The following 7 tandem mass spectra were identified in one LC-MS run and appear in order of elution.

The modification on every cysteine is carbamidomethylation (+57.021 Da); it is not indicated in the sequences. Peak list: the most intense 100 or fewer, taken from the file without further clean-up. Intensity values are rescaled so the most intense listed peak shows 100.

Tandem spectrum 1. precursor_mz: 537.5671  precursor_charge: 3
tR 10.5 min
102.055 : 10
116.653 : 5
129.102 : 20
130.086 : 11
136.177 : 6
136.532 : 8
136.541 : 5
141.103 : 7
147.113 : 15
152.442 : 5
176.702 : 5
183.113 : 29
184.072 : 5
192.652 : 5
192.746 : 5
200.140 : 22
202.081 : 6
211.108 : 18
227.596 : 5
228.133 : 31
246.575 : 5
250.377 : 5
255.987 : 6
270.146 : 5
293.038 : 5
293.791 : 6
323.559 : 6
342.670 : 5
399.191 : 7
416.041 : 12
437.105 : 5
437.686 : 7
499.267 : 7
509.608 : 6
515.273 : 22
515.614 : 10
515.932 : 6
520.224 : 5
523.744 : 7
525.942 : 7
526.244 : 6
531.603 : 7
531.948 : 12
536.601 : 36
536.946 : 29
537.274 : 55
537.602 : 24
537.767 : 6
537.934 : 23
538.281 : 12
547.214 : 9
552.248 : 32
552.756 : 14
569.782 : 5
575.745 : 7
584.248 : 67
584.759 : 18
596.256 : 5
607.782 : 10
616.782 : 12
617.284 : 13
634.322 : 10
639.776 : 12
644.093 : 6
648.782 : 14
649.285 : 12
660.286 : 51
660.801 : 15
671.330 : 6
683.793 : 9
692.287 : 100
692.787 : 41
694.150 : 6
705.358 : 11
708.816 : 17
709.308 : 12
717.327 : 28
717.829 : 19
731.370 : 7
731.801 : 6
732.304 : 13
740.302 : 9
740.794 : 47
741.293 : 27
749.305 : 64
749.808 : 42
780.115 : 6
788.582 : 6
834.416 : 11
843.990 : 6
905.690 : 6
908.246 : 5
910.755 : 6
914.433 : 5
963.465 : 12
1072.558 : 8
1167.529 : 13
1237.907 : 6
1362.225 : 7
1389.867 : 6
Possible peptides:
  LNSEGM[+15.9949]EEARNCGK	0.90
Modifications: oxidation on M6 | Formula: C61H103N21O26S2 | Calculated mass: 1609.6825 Da | Explained intensity: 48% | Bond coverage: 7 of 13 | Precursor neutral mass: 1609.679 Da | Order not fixed by the main ion series: G5-E8, R10-G13
Assignments:
y12 2+: 692.29
y10 2+: 584.25
y13 2+: 749.31
y12-CH4SO 2+: 660.29
y13-NH3 2+: 740.79
y13 2+ M+1: 749.81
y12 2+ M+1: 692.79
y10-CH4SO 2+: 552.25
b2: 228.13
y13-NH3 2+ M+1: 741.29
a2: 200.14
y1-H2O: 129.10
b2-NH3: 211.11
y1: 147.11
y11 2+: 648.78
y5-NH3: 617.28
y11 2+ M+1: 649.29
y11-H2O 2+: 639.78
y6: 705.36
y1-NH3: 130.09
y5: 634.32
imm E: 102.06
y9-NH3 2+: 547.21
y13-H2O 2+: 740.30
y10-NH3 2+: 575.75

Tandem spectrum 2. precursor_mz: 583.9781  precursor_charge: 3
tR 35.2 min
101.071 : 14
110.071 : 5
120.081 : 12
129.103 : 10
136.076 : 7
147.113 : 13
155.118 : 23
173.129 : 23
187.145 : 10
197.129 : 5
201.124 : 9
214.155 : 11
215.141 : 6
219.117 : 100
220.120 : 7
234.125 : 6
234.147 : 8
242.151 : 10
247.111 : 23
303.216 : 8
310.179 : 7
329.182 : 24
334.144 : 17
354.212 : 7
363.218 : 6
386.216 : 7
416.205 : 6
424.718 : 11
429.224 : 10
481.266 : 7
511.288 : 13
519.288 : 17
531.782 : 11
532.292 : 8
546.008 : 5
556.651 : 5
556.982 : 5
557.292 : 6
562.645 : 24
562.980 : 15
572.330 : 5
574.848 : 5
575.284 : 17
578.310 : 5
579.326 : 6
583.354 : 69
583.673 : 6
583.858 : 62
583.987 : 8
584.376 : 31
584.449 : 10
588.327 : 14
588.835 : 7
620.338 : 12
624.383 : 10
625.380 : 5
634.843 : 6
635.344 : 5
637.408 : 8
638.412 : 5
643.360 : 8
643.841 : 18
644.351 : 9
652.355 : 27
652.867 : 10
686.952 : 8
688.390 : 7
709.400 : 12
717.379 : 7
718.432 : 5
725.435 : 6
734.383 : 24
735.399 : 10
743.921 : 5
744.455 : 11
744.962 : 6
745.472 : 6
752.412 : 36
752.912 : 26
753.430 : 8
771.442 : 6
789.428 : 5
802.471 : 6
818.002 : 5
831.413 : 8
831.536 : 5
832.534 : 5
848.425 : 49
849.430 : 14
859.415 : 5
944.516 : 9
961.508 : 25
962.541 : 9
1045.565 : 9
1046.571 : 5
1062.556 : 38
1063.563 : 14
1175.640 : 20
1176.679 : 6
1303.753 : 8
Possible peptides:
  M[+15.9949]VSIQITLNNTTDRK	0.99
Modifications: oxidation on M1 | Formula: C72H128N22O26S | Calculated mass: 1748.9091 Da | Explained intensity: 56% | Bond coverage: 12 of 14 | Precursor neutral mass: 1748.912 Da | Order not fixed by the main ion series: M1-V2, T12-D13
Assignments:
a2: 219.12
y7: 848.43
y9: 1062.56
y13 2+: 752.41
y11 2+: 652.36
y13 2+ M+1: 752.91
y8: 961.51
y6: 734.38
SIQ internal: 329.18
precursor-CH4SO 3+: 562.65
SI-CO internal: 173.13
b2: 247.11
y10: 1175.64
y11-NH3 2+: 643.84
y4: 519.29
b5: 575.28
b3: 334.14
precursor-CH4SO 3+ M+1: 562.98
y7 M+1: 849.43
imm Q: 101.07
y9 M+1: 1063.56
y10 2+: 588.33
y1: 147.11
b5-CH4SO: 511.29
y5: 620.34
y7 2+: 424.72
IQ-CO internal: 214.16
y9 2+: 531.78
y1-H2O: 129.10
IQ internal: 242.15
IT-CO internal: 187.15
SI internal: 201.12
y2: 303.22
a2 M+1: 220.12
y7-NH3 2+: 416.21
IT internal: 215.14
y10-H2O 2+: 579.33
b7: 789.43
precursor-NH3 3+: 578.31
IT-H2O internal: 197.13

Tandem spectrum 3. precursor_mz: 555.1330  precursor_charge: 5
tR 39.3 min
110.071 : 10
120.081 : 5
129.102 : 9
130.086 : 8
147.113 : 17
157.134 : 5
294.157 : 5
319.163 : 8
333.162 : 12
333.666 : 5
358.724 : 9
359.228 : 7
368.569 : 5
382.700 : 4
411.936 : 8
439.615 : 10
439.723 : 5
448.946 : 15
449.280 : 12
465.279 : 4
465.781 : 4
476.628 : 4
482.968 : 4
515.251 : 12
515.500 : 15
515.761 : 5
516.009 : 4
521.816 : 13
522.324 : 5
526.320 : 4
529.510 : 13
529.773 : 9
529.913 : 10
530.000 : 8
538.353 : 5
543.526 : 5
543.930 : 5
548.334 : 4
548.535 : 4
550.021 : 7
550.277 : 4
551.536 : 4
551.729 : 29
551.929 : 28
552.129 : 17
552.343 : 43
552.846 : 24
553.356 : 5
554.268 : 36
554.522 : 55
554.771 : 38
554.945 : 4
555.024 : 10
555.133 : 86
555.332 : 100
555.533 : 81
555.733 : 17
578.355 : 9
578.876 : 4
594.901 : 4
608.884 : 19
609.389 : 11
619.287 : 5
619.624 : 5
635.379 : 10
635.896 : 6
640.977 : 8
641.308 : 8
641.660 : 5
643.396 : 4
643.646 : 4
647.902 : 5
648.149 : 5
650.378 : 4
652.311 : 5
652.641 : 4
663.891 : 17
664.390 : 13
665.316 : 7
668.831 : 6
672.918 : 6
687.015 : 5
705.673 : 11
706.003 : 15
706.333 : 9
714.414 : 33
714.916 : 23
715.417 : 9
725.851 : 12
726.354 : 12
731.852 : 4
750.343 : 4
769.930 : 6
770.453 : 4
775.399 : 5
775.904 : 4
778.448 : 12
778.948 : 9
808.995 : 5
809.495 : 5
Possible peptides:
  ALLARARTLHLQTGNLLNWGRLRK	0.90
Modifications: none | Formula: C123H211N43O30 | Calculated mass: 2770.6307 Da | Explained intensity: 57% | Bond coverage: 9 of 23 | Precursor neutral mass: 2770.629 Da | Order not fixed by the main ion series: A1-H10, N18-R23
Assignments:
precursor 5+ M+1: 555.33
precursor 5+: 555.13
precursor 5+ M+2: 555.53
b10 2+: 552.34
y12 2+: 714.41
precursor-NH3 5+: 551.73
precursor-NH3 5+ M+1: 551.93
b10 2+ M+1: 552.85
y12 2+ M+1: 714.92
b11 2+: 608.88
y11 2+: 663.89
precursor-NH3 5+ M+2: 552.13
precursor 5+ M+3: 555.73
y1: 147.11
b12 3+: 448.95
y11 2+ M+1: 664.39
y8 2+: 521.82
b12 3+ M+1: 449.28
y13 2+: 778.45
b11 2+ M+1: 609.39
imm H: 110.07
y10 2+: 635.38
y1-H2O: 129.10
y9 2+: 578.36
y12 2+ M+2: 715.42
y13 2+ M+1: 778.95
y1-NH3: 130.09
b12 2+: 672.92
y13-NH3 2+: 769.93
b10 3+: 368.57
a2: 157.13
precursor-H2O 5+: 551.54
y7 2+: 465.28
y7 2+ M+1: 465.78

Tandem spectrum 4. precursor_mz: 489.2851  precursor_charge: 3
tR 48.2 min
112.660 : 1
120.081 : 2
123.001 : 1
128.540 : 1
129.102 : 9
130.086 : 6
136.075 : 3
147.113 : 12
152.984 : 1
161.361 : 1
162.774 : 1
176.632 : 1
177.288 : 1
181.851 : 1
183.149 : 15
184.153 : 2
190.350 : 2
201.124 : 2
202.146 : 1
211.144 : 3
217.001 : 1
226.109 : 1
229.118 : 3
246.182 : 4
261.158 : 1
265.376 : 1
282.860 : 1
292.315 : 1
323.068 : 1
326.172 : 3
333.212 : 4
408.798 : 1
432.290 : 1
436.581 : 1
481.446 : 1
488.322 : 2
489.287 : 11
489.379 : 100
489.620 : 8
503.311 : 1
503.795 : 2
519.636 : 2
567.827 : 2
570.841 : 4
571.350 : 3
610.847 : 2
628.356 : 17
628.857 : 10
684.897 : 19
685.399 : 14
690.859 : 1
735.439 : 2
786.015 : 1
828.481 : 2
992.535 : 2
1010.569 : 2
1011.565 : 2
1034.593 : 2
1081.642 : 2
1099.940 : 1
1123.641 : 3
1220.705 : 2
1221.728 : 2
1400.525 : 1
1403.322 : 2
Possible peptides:
  PLDLYRLYVSVK	0.99
Modifications: none | Formula: C70H112N16O18 | Calculated mass: 1464.8341 Da | Explained intensity: 49% | Bond coverage: 6 of 11 | Precursor neutral mass: 1464.833 Da | Order not fixed by the main ion series: L4-V9
Assignments:
y11 2+: 684.90
y10 2+: 628.36
a2: 183.15
y11 2+ M+1: 685.40
y1: 147.11
precursor 3+: 489.29
y10 2+ M+1: 628.86
y1-H2O: 129.10
precursor 3+ M+1: 489.62
y1-NH3: 130.09
y3: 333.21
y9 2+: 570.84
y2: 246.18
y9-NH3: 1123.64
imm Y: 136.08
b2: 211.14
b3: 326.17
LD internal: 229.12
y8-NH3: 1010.57
LD-CO internal: 201.12
y8-NH3 M+1: 1011.57
a2 M+1: 184.15

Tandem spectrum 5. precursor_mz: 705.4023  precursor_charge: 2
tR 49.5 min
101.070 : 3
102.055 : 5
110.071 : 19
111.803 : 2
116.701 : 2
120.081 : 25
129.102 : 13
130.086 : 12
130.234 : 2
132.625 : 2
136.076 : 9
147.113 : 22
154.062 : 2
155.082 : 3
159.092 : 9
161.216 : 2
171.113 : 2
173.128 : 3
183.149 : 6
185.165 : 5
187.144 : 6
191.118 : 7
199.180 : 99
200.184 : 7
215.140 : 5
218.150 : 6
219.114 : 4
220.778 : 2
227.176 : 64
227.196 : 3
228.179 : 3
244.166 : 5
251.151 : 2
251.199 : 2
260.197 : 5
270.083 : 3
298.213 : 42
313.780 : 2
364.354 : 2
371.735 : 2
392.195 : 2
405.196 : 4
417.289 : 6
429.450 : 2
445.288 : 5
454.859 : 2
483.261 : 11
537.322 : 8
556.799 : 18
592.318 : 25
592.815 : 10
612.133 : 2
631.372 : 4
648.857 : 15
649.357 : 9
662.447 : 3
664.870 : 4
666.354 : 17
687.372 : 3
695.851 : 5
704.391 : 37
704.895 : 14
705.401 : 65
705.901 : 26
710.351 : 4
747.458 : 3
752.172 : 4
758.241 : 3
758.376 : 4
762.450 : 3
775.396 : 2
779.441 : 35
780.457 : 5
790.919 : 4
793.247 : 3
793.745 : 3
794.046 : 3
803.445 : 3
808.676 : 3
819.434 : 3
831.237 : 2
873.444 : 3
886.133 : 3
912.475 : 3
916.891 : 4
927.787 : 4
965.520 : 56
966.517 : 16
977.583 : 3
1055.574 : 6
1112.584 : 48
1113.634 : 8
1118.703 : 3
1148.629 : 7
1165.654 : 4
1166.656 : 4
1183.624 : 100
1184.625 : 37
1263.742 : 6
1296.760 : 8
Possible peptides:
  LIAFWLERYAK	0.99
Modifications: none | Formula: C70H104N16O15 | Calculated mass: 1408.7867 Da | Explained intensity: 74% | Bond coverage: 9 of 10 | Precursor neutral mass: 1408.790 Da | Order not fixed by the main ion series: R8-Y9
Assignments:
y9: 1183.62
a2: 199.18
precursor 2+: 705.40
b2: 227.18
y7: 965.52
y8: 1112.58
b3: 298.21
y9 M+1: 1184.63
y6: 779.44
precursor 2+ M+1: 705.90
imm F: 120.08
y9 2+: 592.32
y1: 147.11
y8 2+: 556.80
y5: 666.35
y7 M+1: 966.52
y10 2+: 648.86
y1-H2O: 129.10
y1-NH3: 130.09
y7 2+: 483.26
y9 2+ M+1: 592.82
imm W: 159.09
imm Y: 136.08
y10 2+ M+1: 649.36
y4: 537.32
AF-CO internal: 191.12
a2 M+1: 200.18
a4: 417.29
y2: 218.15
b4: 445.29
imm E: 102.06
AF internal: 219.11
b2 M+1: 228.18

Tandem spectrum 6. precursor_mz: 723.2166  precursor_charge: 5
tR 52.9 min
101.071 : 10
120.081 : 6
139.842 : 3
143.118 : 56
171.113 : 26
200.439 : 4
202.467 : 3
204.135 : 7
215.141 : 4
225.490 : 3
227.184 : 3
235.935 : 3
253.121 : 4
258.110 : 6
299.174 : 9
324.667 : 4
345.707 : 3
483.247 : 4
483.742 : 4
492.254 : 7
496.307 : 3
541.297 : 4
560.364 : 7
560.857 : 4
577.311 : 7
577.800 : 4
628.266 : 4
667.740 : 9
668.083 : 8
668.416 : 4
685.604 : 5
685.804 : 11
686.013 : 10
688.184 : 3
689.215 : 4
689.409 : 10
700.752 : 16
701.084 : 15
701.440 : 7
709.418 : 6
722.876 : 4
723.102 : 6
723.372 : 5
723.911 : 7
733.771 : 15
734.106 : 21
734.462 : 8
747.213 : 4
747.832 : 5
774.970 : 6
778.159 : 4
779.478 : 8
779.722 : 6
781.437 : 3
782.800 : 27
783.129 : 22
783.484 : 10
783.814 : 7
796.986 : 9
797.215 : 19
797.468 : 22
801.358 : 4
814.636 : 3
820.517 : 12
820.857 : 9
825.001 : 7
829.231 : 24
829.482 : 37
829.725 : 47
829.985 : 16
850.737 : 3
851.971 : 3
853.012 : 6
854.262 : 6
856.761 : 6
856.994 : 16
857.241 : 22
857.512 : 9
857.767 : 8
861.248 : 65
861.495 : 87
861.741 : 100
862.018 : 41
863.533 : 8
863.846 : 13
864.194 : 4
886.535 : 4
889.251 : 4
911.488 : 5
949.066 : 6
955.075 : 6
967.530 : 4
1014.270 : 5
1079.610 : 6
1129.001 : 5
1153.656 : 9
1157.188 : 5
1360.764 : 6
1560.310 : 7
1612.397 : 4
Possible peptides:
  AVQEAQRAGIEIFVVVVGRQVNEPHIRVLVTGK	0.90
Modifications: none | Formula: C161H271N49O45 | Calculated mass: 3611.0424 Da | Explained intensity: 22% | Bond coverage: 10 of 32 | Precursor neutral mass: 3611.047 Da | Order not fixed by the main ion series: A1-V2, E4-G9, I10-E11, V16-E23, P24-T31, G32-K33
Assignments:
a2: 143.12
y21 3+: 782.80
b2: 171.11
y21 3+ M+1: 783.13
y20 3+ M+1: 734.11
y19 3+: 700.75
y20 3+: 733.77
y19 3+ M+1: 701.08
imm Q: 101.07
y18 3+: 667.74
b3: 299.17
y2: 204.14
y10 2+: 560.36
b11 2+: 577.31
imm F: 120.08
b9: 911.49

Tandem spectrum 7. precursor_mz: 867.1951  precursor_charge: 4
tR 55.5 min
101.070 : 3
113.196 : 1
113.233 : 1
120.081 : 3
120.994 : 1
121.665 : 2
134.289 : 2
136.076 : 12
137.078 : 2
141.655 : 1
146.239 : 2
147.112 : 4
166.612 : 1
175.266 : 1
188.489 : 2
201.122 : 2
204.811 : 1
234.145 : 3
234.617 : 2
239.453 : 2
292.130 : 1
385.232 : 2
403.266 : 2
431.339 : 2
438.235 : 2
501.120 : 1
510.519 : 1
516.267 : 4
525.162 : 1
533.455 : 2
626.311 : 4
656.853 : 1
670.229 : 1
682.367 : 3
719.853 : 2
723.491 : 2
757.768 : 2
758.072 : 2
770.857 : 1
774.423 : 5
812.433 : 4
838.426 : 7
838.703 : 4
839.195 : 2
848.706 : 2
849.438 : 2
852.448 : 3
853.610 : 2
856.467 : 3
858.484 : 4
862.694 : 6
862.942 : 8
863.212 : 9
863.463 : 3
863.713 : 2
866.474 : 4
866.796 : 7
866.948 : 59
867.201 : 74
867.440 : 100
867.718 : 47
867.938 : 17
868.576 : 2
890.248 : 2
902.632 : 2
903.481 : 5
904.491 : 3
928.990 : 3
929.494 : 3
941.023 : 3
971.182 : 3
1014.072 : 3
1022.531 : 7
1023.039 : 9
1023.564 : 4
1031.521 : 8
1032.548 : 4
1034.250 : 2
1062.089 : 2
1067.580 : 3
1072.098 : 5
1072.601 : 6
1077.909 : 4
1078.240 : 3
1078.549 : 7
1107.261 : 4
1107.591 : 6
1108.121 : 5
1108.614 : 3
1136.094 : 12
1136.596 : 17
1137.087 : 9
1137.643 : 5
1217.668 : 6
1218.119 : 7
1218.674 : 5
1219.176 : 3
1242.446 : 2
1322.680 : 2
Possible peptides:
  DLRELFEQYGAVYEINVLRDRSQNPPQSK with an M+1 precursor	0.90
Modifications: none | Formula: C152H238N44O49 | Calculated mass: 3463.7484 Da | Explained intensity: 39% | Bond coverage: 9 of 28 | Precursor neutral mass: 3464.751 Da (M+1 peak) | Order not fixed by the main ion series: D1-F6, E7-Q8, A11-V12, E14-L18, R19-Q27
Assignments:
precursor 4+ M+1: 867.20
precursor 4+: 866.95
y20 2+ M+1: 1136.60
y20 2+: 1136.09
imm Y: 136.08
y17 2+ M+1: 1023.04
b8: 1031.52
precursor-NH3 4+ M+1: 862.94
y17 2+: 1022.53
precursor-NH3 4+: 862.69
b6: 774.42
b10 2+: 626.31
y1: 147.11
b8 2+: 516.27
y2: 234.15
imm Q: 101.07
imm F: 120.08
y16 2+: 941.02
imm Y M+1: 137.08
y11 3+: 438.24
a2: 201.12
YGA internal: 292.13
y11 2+: 656.85

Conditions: The material is from Homo sapiens. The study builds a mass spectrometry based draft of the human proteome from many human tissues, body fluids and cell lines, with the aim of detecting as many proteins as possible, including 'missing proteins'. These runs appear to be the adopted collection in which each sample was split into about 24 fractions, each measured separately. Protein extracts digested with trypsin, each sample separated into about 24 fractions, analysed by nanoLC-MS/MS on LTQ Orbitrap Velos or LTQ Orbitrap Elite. Proteins were digested with trypsin. Note that fragmentation was by HCD.